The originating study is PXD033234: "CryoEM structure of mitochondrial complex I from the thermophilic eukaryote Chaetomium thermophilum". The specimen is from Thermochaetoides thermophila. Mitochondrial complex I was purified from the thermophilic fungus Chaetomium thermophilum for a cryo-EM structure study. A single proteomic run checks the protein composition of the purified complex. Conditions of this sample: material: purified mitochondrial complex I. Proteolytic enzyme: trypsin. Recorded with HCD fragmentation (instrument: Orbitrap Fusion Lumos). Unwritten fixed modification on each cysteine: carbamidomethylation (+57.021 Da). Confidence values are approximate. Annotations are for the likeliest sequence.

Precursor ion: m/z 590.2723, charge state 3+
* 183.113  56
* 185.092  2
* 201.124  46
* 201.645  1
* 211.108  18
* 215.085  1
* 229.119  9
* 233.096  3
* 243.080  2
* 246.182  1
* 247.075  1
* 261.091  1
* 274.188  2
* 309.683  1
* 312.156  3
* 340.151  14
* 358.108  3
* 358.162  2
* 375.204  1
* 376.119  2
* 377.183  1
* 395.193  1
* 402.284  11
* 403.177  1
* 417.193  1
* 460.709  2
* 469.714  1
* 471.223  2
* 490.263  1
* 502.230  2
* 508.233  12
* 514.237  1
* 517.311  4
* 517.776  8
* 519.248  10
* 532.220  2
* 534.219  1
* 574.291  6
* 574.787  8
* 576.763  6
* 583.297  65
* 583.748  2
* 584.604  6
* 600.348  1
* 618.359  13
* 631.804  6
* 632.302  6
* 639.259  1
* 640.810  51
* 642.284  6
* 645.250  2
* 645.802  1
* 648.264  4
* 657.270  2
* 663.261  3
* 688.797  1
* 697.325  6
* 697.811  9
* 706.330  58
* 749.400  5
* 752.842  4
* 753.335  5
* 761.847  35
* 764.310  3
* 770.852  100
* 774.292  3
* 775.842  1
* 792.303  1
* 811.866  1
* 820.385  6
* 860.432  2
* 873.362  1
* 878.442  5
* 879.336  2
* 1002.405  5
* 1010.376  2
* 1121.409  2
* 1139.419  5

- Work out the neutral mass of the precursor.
  A neutral mass of 1767.795 Da follows from (m/z − 1.00728) × 3.

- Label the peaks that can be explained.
  246.182 y2 +VK | 402.284 y3 +R | 201.645 y3++ | 517.311 y4 +D | 618.359 y5 +T | 309.683 y5++ | 749.400 y6 +M | 375.204 y6++ | 878.442 y7 +E | 517.776 y8++ +R | 583.297 y9++ +M | 640.810 y10++ +D | 706.330 y11++ +M | 471.223 y11+++ | 770.852 y12++ +E | 514.237 y12+++ | 820.385 y13++ +V | 229.119 b2 +EV | 358.162 b3 +E | 600.348 y5-H2O | 860.432 y7-H2O | 574.291 y9-H2O++ | 574.787 y9-NH3++ | 631.804 y10-H2O++ | 632.302 y10-NH3++ | 697.325 y11-H2O++ | 697.811 y11-NH3++ | 761.847 y12-H2O++ | 211.108 b2-H2O | 340.151 b3-H2O | 873.362 b7-H2O | 1002.405 b8-H2O | 201.124 a2 | 584.604 prec-NH3+++ | 215.085 internal MT-H2O | 233.096 internal MT | 243.080 internal EM-H2O | 247.075 internal MD | 261.091 internal EM | 358.108 internal EMD-H2O | 376.119 internal EMD | 403.177 internal DMR | 417.193 internal MRE | 532.220 internal DMRE | 534.219 internal MDMR

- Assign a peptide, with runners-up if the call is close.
    EVEMDMREMTDRVK - 0.99